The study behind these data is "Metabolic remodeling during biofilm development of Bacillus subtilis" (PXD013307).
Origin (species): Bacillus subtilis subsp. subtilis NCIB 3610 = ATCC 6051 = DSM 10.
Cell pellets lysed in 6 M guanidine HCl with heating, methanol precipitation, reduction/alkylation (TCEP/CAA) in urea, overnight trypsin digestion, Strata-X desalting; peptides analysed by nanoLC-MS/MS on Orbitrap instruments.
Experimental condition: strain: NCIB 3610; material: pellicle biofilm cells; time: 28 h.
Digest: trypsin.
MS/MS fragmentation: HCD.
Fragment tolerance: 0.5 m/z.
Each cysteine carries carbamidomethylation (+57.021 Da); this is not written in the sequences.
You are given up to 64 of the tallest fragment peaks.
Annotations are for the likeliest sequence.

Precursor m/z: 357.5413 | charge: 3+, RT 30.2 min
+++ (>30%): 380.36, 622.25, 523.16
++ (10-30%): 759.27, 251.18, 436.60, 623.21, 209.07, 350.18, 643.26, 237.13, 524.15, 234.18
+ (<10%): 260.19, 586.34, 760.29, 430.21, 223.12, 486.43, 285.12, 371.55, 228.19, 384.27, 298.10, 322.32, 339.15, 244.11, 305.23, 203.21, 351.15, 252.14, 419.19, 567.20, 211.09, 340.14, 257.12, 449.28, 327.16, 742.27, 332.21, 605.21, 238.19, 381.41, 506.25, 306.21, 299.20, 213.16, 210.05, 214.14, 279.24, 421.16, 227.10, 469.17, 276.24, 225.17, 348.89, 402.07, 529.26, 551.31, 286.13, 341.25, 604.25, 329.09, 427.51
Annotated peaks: 523.16 is y4, 622.25 is y5, 759.27 is y6, 380.36 is y6^2+, 436.60 is y7^2+, 449.28 is b4, 524.15 is y4 isotope, 623.21 is y5 isotope, 760.29 is y6 isotope
Peptide: VVIHVSNFR
Conf.: 99%
Calculated monoisotopic mass: 1069.6033 Da | Mass error: -1.1 ppm | Share of listed intensity explained: 54% | Bond coverage: 4 of 8 | From protein: N-acetyl-alpha-D-glucosaminyl L-malate synthase (bshA, P42982) | Residues: 201-209 | Species: Bacillus subtilis | Measured neutral mass: 1069.602 Da